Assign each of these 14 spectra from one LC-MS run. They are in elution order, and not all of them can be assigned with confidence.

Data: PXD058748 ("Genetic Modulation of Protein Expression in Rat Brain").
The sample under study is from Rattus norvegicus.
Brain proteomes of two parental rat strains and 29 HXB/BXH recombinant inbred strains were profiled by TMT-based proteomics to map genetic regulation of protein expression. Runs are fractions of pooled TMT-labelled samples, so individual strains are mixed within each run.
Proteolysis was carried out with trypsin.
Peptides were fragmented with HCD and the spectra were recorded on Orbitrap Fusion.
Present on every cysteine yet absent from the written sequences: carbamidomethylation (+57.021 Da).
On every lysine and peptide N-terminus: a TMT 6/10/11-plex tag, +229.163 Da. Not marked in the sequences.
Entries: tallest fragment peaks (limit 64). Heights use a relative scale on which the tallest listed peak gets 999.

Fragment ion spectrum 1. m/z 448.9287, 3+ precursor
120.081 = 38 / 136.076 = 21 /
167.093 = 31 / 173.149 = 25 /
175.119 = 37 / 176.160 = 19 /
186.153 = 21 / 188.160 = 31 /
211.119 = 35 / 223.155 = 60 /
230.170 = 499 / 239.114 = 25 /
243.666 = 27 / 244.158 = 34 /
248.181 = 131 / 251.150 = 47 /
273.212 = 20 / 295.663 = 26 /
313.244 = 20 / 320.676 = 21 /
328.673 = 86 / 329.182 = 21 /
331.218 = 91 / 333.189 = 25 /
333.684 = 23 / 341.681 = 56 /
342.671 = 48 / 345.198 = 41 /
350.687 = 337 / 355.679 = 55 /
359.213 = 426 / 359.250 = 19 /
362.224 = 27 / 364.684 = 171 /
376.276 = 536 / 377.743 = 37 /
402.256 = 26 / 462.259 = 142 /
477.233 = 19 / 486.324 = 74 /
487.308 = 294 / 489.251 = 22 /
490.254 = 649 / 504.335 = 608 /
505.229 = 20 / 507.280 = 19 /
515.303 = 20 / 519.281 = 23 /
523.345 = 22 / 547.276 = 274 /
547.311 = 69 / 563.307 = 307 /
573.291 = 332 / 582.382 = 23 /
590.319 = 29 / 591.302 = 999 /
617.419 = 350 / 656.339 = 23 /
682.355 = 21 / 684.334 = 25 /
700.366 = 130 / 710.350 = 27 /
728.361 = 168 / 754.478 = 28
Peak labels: y1 376.28, y2 504.34, y3 617.42, y4 754.48, y4^2 377.74, b1 359.21, b2 490.25, b3 591.30, b4 728.36, b4^2 364.68, y1-17 359.25, y2-18 486.32, y2-17 487.31, y2-17^2 244.16, b3-18 573.29, b4-18 710.35, b4-18^2 355.68, a1 331.22, a2 462.26, a3 563.31, a4 700.37, TH-28 internal 211.12, HL-28 internal 223.16, TH internal 239.11, HL internal 251.15, tag ion 230.17
Best hit: EMTHLQK
Estimated confidence: 0.99

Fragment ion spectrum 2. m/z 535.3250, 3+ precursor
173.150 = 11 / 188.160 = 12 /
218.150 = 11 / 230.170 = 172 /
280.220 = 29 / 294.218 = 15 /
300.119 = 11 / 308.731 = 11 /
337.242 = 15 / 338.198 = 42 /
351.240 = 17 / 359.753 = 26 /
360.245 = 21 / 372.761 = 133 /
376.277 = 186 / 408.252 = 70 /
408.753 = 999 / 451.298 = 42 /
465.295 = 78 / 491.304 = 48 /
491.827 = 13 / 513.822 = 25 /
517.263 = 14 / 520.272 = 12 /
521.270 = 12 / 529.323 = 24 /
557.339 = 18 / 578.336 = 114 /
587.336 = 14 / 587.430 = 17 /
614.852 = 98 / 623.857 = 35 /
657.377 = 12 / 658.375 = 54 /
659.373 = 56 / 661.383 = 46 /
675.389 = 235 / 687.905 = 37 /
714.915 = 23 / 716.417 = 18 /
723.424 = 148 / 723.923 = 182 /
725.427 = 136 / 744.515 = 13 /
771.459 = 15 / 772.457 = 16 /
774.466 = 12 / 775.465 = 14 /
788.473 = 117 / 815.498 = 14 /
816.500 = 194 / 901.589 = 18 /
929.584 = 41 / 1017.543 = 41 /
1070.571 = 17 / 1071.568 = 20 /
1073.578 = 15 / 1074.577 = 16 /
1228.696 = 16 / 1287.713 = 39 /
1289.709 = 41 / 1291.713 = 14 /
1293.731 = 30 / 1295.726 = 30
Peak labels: y1 376.28, y2 491.30, y3 578.34, y4 675.39, y4^2 338.20, y5 788.47, y8 1017.54, b1 587.43, b1^2 294.22, b3^2 351.24, b4 816.50, b4^2 408.75, b5 929.58, b5^2 465.30, b6^2 513.82, b7^2 557.34, b8 1228.70, b8^2 614.85, y4-18 657.38, a5 901.59, precursor-18^3 529.32, PSD internal 300.12, tag ion 230.17
Best hit: KGGDLPSDK
Estimated confidence: 0.99

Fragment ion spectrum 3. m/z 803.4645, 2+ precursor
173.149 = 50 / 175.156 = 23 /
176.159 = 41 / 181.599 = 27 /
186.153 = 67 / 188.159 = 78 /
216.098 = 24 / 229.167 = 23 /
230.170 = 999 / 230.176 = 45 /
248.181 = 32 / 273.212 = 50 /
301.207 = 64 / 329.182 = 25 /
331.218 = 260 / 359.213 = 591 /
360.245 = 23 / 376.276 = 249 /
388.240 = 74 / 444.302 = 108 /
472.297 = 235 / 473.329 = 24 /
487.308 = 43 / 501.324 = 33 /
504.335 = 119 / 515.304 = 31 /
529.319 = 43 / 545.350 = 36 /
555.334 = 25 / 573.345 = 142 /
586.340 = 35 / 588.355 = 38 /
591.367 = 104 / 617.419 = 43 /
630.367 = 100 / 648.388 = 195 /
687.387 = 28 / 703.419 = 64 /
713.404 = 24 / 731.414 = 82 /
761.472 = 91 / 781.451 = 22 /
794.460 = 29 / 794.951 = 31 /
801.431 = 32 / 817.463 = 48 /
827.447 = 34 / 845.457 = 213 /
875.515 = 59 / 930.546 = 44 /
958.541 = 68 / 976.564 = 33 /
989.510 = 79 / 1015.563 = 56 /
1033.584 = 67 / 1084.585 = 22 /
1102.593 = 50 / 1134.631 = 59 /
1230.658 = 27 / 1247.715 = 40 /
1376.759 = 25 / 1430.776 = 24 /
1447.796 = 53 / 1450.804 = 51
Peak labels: y1 376.28, y2 504.34, y3 591.37, y4 648.39, y5 761.47, y6 875.52, y7 976.56, y8 1033.58, y9 1134.63, y10 1247.72, b1 359.21, b2 472.30, b3 573.35, b4 630.37, b5 731.41, b6 845.46, b7 958.54, b8 1015.56, b9 1102.59, b10 1230.66, y2-17 487.31, b3-18 555.33, b5-18 713.40, b6-18 827.45, b9-18 1084.59, a1 331.22, a2 444.30, a3 545.35, a5 703.42, a6 817.46, a7 930.55, precursor-18^2 794.46, precursor-17^2 794.95, TN internal 216.10, TNL internal 329.18, tag ion 230.17
Best hit: ELTGTNLGSQK
Estimated confidence: 0.99

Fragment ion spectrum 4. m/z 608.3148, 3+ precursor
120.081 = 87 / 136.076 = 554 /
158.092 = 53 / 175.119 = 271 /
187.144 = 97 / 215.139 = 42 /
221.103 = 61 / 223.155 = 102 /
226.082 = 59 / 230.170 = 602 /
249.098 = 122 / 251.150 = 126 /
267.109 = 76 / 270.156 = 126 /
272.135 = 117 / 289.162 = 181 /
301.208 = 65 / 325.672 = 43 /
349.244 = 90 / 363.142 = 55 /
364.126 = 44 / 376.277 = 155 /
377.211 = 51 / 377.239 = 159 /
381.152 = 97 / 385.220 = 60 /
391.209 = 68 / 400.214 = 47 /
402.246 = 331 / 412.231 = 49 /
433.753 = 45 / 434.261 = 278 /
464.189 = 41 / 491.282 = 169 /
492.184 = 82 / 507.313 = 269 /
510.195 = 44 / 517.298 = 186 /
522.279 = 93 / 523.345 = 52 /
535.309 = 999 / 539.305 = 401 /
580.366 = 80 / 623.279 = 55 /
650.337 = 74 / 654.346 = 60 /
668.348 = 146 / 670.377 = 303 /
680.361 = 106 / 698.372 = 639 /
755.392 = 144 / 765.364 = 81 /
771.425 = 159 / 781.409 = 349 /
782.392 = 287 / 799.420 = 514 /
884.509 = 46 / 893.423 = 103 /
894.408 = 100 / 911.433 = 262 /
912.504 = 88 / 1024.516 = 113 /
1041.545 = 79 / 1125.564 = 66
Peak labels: y1 175.12, y2 289.16, y3 402.25, y4 539.31, y4^2 270.16, y5 668.35, y6 782.39, y7 911.43, y8 1024.52, y9 1125.56, b1 377.24, b2 434.26, b3 535.31, b4 698.37, b5 799.42, b6 912.50, b7 1041.55, y1-17 158.09, y2-17 272.14, y3-17 385.22, y4-17 522.28, y5-18 650.34, y5-18^2 325.67, y6-17 765.36, y7-18 893.42, y7-17 894.41, b3-18 517.30, b4-18 680.36, b5-18 781.41, a1 349.24, a3 507.31, a4 670.38, a5 771.43, a6 884.51, TL-28 internal 187.14, TL internal 215.14, HL-28 internal 223.16, EH-18 internal 249.10, HL internal 251.15, EH internal 267.11, NEH-18 internal 363.14, NEH internal 381.15, ENEH internal 510.20, immonium F 120.08, immonium Y 136.08, tag ion 230.17
Best hit: FGTYTLENEHLNR
Estimated confidence: 0.99

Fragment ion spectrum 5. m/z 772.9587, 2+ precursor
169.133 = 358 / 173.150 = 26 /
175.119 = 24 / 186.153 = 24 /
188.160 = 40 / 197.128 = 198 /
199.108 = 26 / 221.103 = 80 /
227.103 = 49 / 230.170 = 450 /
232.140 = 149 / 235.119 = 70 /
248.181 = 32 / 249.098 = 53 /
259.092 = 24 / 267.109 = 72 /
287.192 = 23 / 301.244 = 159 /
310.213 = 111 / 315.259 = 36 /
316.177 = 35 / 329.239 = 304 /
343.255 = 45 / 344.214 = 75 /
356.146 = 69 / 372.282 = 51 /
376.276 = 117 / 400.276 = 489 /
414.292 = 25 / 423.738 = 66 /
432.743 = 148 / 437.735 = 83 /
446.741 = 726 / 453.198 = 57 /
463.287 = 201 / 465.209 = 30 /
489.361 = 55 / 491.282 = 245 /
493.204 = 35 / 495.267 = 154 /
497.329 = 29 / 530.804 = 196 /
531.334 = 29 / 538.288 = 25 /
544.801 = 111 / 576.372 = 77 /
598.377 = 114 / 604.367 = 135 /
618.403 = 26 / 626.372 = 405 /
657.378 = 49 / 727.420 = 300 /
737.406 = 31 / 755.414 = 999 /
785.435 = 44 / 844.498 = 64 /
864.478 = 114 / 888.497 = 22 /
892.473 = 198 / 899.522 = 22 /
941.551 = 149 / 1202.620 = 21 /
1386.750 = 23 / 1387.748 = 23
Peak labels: y1 376.28, y2 489.36, y3 618.40, y5 844.50, y6 941.55, b1 287.19, b2 344.21, b3 491.28, b4 604.37, a3 463.29, a4 576.37, tag ion 230.17
Best hit: GGFLPPEEIK
Estimated confidence: 0.90

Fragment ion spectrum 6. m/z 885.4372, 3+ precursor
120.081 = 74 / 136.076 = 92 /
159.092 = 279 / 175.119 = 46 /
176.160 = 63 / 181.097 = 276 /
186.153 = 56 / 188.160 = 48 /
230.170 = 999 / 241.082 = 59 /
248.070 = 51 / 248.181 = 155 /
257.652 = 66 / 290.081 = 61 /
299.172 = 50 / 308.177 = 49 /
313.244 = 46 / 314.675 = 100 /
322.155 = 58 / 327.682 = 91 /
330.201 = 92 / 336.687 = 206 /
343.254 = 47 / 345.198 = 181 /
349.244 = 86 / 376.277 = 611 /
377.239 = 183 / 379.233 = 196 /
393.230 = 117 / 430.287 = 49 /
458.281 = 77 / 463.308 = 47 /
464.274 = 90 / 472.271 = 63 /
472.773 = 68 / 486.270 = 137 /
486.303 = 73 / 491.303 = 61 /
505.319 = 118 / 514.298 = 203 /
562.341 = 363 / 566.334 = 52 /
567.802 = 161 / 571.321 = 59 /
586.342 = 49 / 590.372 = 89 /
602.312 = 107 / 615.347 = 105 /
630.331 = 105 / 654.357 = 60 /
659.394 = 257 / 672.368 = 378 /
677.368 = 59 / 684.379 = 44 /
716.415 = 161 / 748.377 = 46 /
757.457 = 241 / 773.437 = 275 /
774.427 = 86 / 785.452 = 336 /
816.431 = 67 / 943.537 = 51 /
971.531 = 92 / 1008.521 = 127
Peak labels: y1 376.28, y2 505.32, y3 562.34, y4 659.39, y4^2 330.20, y5 716.42, y6 773.44, b1 377.24, b2 514.30, b2^2 257.65, b3 615.35, b3^2 308.18, b4 672.37, b4^2 336.69, b5 785.45, b5^2 393.23, b6 971.53, b6^2 486.27, b7^2 567.80, b3-18^2 299.17, b4-18 654.36, b4-18^2 327.68, b8-18^2 602.31, a1 349.24, a2 486.30, a5 757.46, a6 943.54, SC internal 248.07, CE internal 290.08, immonium F 120.08, immonium Y 136.08, immonium W 159.09, tag ion 230.17
Best hit: FHTGIWYSCEEELGGPGEK
Estimated confidence: 0.99

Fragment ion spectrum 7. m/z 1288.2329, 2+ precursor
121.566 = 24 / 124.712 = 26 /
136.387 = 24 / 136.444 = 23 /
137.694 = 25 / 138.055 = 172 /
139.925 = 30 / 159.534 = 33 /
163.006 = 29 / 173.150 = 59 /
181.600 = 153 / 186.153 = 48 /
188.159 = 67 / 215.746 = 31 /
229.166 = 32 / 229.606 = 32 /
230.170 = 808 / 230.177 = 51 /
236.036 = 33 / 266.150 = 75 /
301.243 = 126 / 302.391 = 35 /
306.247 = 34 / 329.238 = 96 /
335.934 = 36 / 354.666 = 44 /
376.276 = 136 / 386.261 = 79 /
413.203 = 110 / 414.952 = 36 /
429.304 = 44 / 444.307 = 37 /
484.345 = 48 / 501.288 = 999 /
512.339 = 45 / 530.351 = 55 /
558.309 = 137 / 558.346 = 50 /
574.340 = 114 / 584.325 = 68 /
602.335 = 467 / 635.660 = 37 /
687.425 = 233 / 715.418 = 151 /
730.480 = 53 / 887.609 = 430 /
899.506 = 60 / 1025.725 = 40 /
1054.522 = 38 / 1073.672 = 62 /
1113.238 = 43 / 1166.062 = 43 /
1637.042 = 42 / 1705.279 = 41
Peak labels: y1 376.28, y4 887.61, y6 1073.67, b1 329.24, b2 386.26, b3 501.29, b4 602.34, b5 715.42, b7 899.51, b4-18 584.33, a1 301.24, a4 574.34, a5 687.43, PSVE internal 413.20, PGK internal 512.34, tag ion 230.17
Best hit: VGDTIPSVEVFEGEPGKK
Estimated confidence: 0.99

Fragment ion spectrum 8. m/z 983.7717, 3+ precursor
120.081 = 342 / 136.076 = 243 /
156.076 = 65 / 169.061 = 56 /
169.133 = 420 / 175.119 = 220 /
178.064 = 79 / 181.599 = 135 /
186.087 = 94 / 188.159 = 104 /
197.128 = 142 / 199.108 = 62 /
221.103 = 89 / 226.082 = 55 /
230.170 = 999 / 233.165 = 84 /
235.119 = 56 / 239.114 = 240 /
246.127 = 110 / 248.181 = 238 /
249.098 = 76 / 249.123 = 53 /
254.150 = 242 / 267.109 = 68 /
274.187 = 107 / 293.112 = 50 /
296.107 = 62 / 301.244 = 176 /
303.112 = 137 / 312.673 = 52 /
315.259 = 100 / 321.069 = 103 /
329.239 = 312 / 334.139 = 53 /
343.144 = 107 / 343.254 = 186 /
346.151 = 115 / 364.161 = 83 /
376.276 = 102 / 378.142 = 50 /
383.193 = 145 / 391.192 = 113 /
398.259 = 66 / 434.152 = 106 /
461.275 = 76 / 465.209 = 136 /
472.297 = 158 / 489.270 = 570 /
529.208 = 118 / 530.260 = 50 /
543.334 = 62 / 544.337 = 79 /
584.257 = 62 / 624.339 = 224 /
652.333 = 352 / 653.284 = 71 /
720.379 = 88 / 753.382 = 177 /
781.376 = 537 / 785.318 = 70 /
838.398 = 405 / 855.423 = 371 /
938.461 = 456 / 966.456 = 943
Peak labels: y2 303.11, y4 529.21, b1 329.24, b2 489.27, b3 652.33, b4 781.38, b5 838.40, b6 966.46, y2-64 239.11, y4-64 465.21, a1 301.24, a2 461.28, a3 624.34, a4 753.38, a6 938.46, PVG internal 254.15, GEF internal 334.14, HPE-18 internal 346.15, HPE internal 364.16, PVGE internal 383.19, ICC internal 434.15, PVGEF internal 530.26, immonium F 120.08, immonium Y 136.08, tag ion 230.17
Best hit: VCYEGQPVGEFICCLQNHPEHM[Oxidation]
Estimated confidence: 0.80
Alternatives: VCYEGQPVGEFICCLQNHPEH[Oxidation]M [0.05]
The site of the modification is ambiguous.

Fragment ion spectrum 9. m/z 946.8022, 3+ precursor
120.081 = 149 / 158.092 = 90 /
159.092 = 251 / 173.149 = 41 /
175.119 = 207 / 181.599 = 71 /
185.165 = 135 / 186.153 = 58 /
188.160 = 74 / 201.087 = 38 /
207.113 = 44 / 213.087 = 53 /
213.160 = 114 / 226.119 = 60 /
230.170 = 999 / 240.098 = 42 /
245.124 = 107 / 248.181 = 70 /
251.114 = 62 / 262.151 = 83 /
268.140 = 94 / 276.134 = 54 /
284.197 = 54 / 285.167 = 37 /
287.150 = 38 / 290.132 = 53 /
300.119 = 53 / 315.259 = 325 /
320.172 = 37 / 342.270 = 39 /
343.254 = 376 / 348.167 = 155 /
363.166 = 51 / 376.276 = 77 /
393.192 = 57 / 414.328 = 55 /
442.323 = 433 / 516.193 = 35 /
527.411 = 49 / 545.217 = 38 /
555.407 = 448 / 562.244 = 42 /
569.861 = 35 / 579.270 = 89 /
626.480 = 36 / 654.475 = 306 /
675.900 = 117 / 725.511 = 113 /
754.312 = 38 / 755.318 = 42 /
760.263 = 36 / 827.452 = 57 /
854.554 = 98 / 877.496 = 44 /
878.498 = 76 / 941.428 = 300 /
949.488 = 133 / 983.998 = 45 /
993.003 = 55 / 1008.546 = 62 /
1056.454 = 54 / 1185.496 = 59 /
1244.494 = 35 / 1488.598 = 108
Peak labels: y1 175.12, y2 262.15, y3 393.19, y4 579.27, y7 941.43, y8 1056.45, y9 1185.50, y12 1488.60, b1 343.25, b2 442.32, b3 555.41, b4 654.48, b5 725.51, b6 854.55, b8^2 569.86, b10^2 675.90, b13^2 827.45, b15^2 949.49, b16^2 993.00, y1-17 158.09, y2-17 245.12, y4-17 562.24, b16-18^2 984.00, a1 315.26, a2 414.33, a3 527.41, a4 626.48, VL-28 internal 185.17, AE internal 201.09, PD internal 213.09, VL internal 213.16, FQ internal 276.13, LVA internal 284.20, QR internal 285.17, PDS internal 300.12, SFQ internal 363.17, PDSSE internal 516.19, immonium F 120.08, immonium W 159.09, tag ion 230.17
Best hit: IVLVAEQRPDSSEEDSFQWMSR
Estimated confidence: 0.99

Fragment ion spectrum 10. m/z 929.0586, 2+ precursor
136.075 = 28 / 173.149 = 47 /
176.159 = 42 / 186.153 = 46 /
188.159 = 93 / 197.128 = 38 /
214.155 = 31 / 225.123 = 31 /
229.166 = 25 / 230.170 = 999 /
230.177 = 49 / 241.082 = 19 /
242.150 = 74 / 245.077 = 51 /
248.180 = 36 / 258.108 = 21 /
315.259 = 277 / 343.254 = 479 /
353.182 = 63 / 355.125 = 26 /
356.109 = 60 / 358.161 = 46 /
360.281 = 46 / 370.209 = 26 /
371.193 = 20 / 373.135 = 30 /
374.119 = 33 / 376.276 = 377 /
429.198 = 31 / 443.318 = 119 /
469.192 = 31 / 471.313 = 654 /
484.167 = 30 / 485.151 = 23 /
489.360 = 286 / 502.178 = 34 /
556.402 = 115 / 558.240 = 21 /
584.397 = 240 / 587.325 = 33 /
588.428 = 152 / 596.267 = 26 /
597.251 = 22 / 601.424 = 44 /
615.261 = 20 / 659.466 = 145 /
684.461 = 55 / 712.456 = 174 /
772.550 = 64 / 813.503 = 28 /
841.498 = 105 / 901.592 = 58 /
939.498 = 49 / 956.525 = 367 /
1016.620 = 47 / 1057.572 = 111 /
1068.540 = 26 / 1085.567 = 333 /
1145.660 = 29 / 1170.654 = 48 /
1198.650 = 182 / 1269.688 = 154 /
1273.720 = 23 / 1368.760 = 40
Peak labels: y1 376.28, y2 489.36, y3 588.43, y4 659.47, y5 772.55, y6 901.59, y7 1016.62, y8 1145.66, y9 1273.72, b1 343.25, b2 471.31, b3 584.40, b4 712.46, b5 841.50, b6 956.53, b7 1085.57, b8 1198.65, b9 1269.69, b10 1368.76, b6-17 939.50, b7-17 1068.54, a1 315.26, a2 443.32, a3 556.40, a4 684.46, a5 813.50, a7 1057.57, a8 1170.65, QL-28 internal 214.16, QL internal 242.15, ED internal 245.08, QE internal 258.11, LQE-18 internal 353.18, QED-18 internal 355.13, EDE-18 internal 356.11, DEL internal 358.16, QLQ internal 370.21, LQE internal 371.19, QED internal 373.14, EDE internal 374.12, DELA internal 429.20, QEDE internal 502.18, tag ion 230.17
Best hit: LQLQEDELAVLK
Estimated confidence: 0.99

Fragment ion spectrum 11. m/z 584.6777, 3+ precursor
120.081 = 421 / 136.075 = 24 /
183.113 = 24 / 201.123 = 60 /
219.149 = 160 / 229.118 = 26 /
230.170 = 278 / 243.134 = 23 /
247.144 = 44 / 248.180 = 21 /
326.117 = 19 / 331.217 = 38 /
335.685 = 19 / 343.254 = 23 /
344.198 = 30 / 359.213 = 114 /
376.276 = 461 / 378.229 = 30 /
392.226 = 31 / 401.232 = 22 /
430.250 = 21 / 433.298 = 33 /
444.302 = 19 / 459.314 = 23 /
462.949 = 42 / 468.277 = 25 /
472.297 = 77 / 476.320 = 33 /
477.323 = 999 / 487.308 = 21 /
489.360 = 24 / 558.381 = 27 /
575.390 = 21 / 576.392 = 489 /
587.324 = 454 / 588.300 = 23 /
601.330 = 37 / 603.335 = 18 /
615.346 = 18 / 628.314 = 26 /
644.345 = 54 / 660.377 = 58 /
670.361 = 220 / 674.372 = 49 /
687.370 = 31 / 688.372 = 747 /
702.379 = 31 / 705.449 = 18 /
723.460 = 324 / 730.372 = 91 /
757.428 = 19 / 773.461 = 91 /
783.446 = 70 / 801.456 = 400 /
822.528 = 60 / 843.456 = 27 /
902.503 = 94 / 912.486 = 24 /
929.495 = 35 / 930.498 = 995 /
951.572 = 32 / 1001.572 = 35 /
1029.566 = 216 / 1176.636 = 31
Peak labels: y1 376.28, y2 477.32, y3 576.39, y4 723.46, y5 822.53, y6 951.57, b1 359.21, b2 472.30, b3 587.32, b4 688.37, b5 801.46, b6 930.50, b7 1029.57, b8 1176.64, y2-18 459.31, y3-18 558.38, y4-18 705.45, b4-18 670.36, b5-18 783.45, b6-18 912.49, a1 331.22, a2 444.30, a4 660.38, a5 773.46, a6 902.50, a7 1001.57, VT-18 internal 183.11, VT internal 201.12, VF-28 internal 219.15, LD internal 229.12, IE internal 243.13, VF internal 247.14, immonium F 120.08, tag ion 230.17
Best hit: ELDTIEVFVTK
Estimated confidence: 0.99

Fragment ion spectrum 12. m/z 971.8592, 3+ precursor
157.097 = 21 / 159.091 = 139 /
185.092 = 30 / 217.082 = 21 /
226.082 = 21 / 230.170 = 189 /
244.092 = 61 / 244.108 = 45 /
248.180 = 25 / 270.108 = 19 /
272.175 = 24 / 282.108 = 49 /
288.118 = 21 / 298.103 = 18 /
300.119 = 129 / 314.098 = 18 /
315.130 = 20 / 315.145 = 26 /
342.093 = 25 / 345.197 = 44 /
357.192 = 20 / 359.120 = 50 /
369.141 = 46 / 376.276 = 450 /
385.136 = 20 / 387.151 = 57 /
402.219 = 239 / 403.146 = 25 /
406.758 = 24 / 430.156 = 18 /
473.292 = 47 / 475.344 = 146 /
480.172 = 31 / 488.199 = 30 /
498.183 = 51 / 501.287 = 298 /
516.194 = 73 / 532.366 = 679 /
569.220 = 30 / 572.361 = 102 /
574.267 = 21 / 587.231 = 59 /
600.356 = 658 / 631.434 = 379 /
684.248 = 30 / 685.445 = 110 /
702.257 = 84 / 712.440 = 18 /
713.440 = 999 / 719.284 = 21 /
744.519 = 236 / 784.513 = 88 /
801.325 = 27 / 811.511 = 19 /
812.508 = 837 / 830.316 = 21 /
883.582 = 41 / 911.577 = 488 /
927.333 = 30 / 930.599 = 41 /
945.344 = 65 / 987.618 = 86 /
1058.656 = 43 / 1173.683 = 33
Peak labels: y1 376.28, y2 475.34, y3 532.37, y4 631.43, y5 744.52, y6 930.60, y7 987.62, y8 1058.66, y9 1173.68, b2 402.22, b3 501.29, b4 600.36, b5 713.44, b6 812.51, b7 911.58, a3 473.29, a4 572.36, a5 685.45, a6 784.51, a7 883.58, VG internal 157.10, PS internal 185.09, SE internal 217.08, DQ internal 244.09, GW internal 244.11, SEA-18 internal 270.11, PSD-18 internal 282.11, SEA internal 288.12, PSD internal 300.12, ADQ internal 315.13, AGW internal 315.15, GWL internal 357.19, DQD internal 359.12, PSDS internal 387.15, DSEA internal 403.15, ADQD internal 430.16, PSDSE internal 516.19, PSDSEA internal 587.23, immonium W 159.09, tag ion 230.17
Best hit: GDVVLVVPSDSEADQDAGWLVGVK
Estimated confidence: 0.99

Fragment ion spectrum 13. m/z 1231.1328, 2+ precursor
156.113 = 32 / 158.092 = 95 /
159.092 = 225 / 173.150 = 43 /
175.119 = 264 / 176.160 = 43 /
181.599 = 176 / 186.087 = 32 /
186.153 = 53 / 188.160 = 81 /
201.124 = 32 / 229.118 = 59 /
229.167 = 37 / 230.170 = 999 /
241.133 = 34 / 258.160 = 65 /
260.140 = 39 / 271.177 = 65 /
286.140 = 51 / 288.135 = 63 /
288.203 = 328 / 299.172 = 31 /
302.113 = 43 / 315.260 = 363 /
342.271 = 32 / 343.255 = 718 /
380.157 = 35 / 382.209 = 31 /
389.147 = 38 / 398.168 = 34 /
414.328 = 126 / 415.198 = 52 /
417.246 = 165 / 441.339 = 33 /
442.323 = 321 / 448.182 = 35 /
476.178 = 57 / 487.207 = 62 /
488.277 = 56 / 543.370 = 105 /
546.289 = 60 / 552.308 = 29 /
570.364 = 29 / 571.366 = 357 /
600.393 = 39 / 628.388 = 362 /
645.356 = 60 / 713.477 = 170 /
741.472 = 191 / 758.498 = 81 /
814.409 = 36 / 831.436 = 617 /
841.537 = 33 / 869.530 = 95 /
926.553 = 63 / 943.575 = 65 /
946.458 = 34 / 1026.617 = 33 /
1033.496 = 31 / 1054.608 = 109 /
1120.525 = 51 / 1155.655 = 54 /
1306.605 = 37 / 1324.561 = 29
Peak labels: y1 175.12, y2 288.20, y3 417.25, y4 546.29, y5 645.36, y6 831.44, y7 946.46, y8 1033.50, y9 1120.53, y10 1306.61, b1 343.26, b2 442.32, b3 571.37, b4 628.39, b5 741.47, b6 869.53, b7 926.55, b8 1054.61, b9 1155.66, y1-17 158.09, y2-17 271.18, y6-17 814.41, a1 315.26, a2 414.33, a3 543.37, a4 600.39, a5 713.48, a6 841.54, a8 1026.62, QG internal 186.09, VE-28 internal 201.12, VE internal 229.12, TW-28 internal 260.14, VEG internal 286.14, TW internal 288.14, GLQ internal 299.17, DW internal 302.11, SDW internal 389.15, WVE internal 415.20, WSSD internal 476.18, immonium W 159.09, tag ion 230.17
Best hit: LVEGLQGQTWSSDWVEELR
Estimated confidence: 0.99

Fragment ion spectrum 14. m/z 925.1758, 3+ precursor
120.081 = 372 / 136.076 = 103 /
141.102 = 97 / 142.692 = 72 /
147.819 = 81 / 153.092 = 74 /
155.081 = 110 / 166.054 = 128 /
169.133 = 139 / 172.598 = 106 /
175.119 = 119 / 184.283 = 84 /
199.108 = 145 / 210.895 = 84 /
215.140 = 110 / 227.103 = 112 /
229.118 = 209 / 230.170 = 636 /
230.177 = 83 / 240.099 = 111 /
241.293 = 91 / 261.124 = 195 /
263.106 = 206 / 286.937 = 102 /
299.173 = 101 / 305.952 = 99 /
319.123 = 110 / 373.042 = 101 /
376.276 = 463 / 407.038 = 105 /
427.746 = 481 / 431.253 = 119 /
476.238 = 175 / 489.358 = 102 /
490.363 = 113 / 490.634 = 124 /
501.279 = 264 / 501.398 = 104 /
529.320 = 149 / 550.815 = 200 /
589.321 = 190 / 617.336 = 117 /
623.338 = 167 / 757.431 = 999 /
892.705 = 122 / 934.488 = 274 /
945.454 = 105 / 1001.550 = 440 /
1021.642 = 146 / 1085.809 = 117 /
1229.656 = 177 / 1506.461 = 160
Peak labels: y1 376.28, y3 623.34, y6 934.49, b3 529.32, b5 757.43, b7 1001.55, b9 1229.66, immonium F 120.08, tag ion 230.17
Best hit: GEIIDPFVEVEVIGLPVDCSK
Estimated confidence: 0.90